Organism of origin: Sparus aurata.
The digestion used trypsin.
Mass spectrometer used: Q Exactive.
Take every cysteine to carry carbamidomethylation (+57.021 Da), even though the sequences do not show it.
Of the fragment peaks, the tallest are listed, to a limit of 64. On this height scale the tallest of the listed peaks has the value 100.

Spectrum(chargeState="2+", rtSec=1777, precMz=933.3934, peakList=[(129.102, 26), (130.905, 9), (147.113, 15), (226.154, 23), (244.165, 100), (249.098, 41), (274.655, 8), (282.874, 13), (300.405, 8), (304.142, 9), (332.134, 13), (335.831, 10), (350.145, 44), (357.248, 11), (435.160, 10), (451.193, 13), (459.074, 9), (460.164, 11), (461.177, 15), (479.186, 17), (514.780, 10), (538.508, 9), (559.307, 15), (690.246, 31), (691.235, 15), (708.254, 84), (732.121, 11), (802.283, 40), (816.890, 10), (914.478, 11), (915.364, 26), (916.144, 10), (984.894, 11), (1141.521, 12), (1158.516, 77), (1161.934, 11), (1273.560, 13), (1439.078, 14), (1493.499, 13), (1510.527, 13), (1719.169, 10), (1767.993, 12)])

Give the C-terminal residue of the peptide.
It is lysine (K).

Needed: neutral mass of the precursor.
Neutral mass = 2 × (m/z − 1.00728) = 1864.772 Da.

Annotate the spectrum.
147.11 -> y1; 244.17 -> y2; 357.25 -> y3; 559.31 -> y5; 1158.52 -> y11; 1273.56 -> y12; 249.10 -> b2; 350.15 -> b3; 479.19 -> b4; 708.25 -> b6; 129.10 -> y1-H2O; 226.15 -> y2-H2O; 332.13 -> b3-H2O; 461.18 -> b4-H2O; 690.25 -> b6-H2O; 691.24 -> b6-NH3; 451.19 -> a4; 460.16 -> internal TEND

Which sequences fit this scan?
(pyro)-QHTENDPGNSEDSDIPK [firm]

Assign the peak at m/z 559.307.
For m/z 559.307, the assignment is y5: the last 5 residues (SDIPK), charge 1+.

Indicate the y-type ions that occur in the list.
y1, y2, y3, y5, y11 and y12.